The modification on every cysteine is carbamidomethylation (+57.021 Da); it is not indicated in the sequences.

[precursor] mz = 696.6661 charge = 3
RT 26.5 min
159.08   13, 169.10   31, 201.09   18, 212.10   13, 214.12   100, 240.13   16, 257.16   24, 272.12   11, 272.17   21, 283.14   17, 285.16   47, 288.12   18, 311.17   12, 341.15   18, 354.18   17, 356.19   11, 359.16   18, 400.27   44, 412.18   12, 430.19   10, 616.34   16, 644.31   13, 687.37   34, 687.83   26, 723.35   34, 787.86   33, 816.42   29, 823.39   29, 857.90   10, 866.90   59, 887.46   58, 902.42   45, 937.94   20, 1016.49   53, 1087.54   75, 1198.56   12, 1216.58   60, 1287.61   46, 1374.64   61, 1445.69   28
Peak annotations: 159.08 [internal AS], 201.09 [internal AE], 214.12 [b3], 257.16 [a4], 272.12 [internal AEA], 272.17 [y2], 285.16 [b4], 288.12 [internal SAE], 356.19 [b5], 359.16 [internal ASAE], 400.27 [y3], 616.34 [y5], 644.31 [y12²⁺], 687.37 [y6], 687.83 [y13²⁺], 723.35 [y14²⁺], 787.86 [y15²⁺], 816.42 [y7], 823.39 [y16²⁺], 857.90 [y17-H2O²⁺], 866.90 [y17²⁺], 887.46 [y8], 902.42 [y18²⁺], 937.94 [y19²⁺], 1016.49 [y9], 1087.54 [y10], 1198.56 [y11-H2O], 1216.58 [y11], 1287.61 [y12], 1374.64 [y13], 1445.69 [y14]
Top candidate: AAAAASAEASAEAEAEATDKPR
Estimated confidence: near certain
Mods: none; Formula: C84H138N26O36; Calculated monoisotopic mass: 2086.9767 Da; Share of listed intensity explained: 88%; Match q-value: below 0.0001; Protein: HMG box domain-containing protein (SMACR_01987, A0A8S8ZPS3); Location: 261-282; Organism: Sordaria macrospora

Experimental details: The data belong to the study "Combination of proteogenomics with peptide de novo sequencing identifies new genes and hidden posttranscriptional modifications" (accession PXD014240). The sample material stems from Sordaria macrospora. Experimental condition: strain: R19027 (wild type); genotype: wild type; genome: PRJNA391581; material: mycelium; time: 7 days; medium: BMM liquid medium; method: trypsin digestion, pH 8. Proteolytic enzyme: trypsin.